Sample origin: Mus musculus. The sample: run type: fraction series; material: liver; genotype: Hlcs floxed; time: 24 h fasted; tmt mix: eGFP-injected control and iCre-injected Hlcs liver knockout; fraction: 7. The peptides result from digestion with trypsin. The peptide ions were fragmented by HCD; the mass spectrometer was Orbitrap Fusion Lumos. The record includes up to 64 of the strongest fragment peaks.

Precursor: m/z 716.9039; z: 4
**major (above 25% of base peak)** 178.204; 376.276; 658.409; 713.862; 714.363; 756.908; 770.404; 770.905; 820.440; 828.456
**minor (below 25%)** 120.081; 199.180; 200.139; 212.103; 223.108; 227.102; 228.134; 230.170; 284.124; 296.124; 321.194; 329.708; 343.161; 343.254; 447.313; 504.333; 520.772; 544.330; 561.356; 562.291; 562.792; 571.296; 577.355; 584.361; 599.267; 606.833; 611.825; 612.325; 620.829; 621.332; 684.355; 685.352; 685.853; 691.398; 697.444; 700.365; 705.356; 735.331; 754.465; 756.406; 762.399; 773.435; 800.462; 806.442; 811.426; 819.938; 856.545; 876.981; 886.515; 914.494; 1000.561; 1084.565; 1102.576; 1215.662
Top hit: [TMT6plex]-YALNHPDTVEGLVLINIDPNAK[TMT6plex]
Confidence: 99%
Lower-ranked matches: nothing close
Elemental formula: C124[13C]8H212N30[15N]2O38
Calculated monoisotopic mass: 2863.5849 Da
Mass error: +0.5 ppm
Cleavages seen: 17 of 21
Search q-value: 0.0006
Order taken from the database: Y1-L3, P6-D7
Assigned peaks:
  200.139 int(LN-28)
  212.103 int(PN)
  228.134 int(LN)
  230.170 intact tag
  321.194 y4-17^2+
  329.708 y4^2+
  343.161 int(NID)
  376.276 y1
  447.313 y2
  520.772 b7^2+
  544.330 y3-17
  561.356 y3
  562.291 b8-18^2+
  562.792 b8-18^2+ isotope
  571.296 b8^2+
  577.355 b3
  599.267 int(PDTVEG)
  611.825 b9-18^2+
  620.829 b9^2+
  621.332 b9^2+ isotope
  658.409 y4
  685.352 b10^2+
  685.853 b10^2+ isotope
  691.398 b4
  713.862 b11^2+
  714.363 b11^2+ isotope
  756.406 y5-17
  770.404 b12^2+
  773.435 y5
  800.462 a5
  811.426 b5-17
  819.938 b13^2+
  828.456 b5
  886.515 y6
  1000.561 y7